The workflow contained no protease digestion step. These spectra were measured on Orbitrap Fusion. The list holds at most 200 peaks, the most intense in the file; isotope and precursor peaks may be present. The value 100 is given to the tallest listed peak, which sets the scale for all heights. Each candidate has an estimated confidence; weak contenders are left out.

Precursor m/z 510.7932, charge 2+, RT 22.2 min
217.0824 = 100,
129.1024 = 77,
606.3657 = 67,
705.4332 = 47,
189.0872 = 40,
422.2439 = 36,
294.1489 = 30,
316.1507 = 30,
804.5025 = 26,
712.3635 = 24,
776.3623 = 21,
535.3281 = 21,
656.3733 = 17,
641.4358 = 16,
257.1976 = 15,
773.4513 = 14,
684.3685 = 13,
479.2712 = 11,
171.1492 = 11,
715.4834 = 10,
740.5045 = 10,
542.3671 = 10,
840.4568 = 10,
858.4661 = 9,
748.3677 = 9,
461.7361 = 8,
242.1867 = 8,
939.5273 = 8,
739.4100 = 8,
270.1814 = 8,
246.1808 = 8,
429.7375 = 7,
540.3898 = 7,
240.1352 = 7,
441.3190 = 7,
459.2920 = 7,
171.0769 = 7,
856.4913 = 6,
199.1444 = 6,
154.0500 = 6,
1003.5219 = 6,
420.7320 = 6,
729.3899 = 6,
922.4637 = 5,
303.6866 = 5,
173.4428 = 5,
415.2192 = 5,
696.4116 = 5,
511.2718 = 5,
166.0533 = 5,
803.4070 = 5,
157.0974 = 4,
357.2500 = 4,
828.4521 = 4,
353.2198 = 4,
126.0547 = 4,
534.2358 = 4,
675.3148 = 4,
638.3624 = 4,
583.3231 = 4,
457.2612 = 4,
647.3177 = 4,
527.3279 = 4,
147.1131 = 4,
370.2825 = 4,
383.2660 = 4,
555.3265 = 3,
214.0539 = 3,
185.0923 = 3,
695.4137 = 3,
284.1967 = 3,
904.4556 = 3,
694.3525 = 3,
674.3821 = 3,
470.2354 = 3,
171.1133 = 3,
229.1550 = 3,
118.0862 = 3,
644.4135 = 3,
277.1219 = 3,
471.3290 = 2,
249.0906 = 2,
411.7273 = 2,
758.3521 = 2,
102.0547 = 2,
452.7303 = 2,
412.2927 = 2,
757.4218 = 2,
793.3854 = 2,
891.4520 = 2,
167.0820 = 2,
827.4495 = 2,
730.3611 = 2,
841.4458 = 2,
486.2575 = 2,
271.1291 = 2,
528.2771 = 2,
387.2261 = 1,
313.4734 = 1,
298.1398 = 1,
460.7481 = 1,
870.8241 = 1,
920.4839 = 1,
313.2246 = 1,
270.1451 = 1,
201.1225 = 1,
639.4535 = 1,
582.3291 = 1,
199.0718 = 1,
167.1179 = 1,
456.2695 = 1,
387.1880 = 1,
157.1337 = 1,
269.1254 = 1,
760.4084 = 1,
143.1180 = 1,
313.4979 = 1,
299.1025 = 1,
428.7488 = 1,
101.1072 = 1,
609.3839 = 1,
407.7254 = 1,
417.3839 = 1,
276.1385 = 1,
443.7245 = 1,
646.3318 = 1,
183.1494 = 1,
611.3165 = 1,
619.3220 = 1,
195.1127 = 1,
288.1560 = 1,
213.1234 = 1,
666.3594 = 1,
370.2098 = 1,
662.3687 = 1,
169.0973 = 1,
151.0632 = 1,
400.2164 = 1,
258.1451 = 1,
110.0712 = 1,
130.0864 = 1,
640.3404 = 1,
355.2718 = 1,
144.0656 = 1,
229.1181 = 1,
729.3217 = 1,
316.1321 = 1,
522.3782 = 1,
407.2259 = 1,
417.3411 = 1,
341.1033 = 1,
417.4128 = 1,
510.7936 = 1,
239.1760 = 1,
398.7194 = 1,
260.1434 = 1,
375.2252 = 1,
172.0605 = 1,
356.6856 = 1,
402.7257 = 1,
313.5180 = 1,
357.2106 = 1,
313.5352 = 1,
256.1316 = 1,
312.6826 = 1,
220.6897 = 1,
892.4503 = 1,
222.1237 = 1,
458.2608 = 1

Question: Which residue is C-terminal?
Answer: Residue: methionine (M).

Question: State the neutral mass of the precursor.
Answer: Mass (neutral) 1019.572 Da, computed as (m/z − 1.00728) × 2.

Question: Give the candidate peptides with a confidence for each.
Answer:
1. SEVVAIKKM(+15.99) - 99%

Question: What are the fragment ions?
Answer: immonium K = 101.1072, immonium E = 102.0547, VA-CO internal = 143.1180, y1 = 166.0533, VA internal = 171.1133, VV-CO internal = 171.1492, a2 = 189.0872, b2-H2O = 199.0718, VV internal = 199.1444, EV-CO internal = 201.1225, b2 = 217.0824, EV internal = 229.1181, IK internal = 242.1867, KK internal = 257.1976, VVA internal = 270.1814, y2-H2O = 276.1385, y2-NH3 = 277.1219, VAI internal = 284.1967, a3 = 288.1560, y2 = 294.1489, b3-H2O = 298.1398, y5++ = 303.6866, AIK internal = 313.2246, b3 = 316.1507, y6++ = 353.2198, IKK internal = 370.2825, VVAI internal = 383.2660, a4 = 387.2261, VAIK internal = 412.2927, b4 = 415.2192, y3 = 422.2439, AIKK internal = 441.3190, a5 = 458.2608, y4-CH4SO = 471.3290, b5 = 486.2575, parent++ = 510.7936, y4 = 535.3281, y5-CH4SO = 542.3671, y5 = 606.3657, y6-CH4SO = 641.4358, y6 = 705.4332, y7-CH4SO = 740.5045, y7 = 804.5025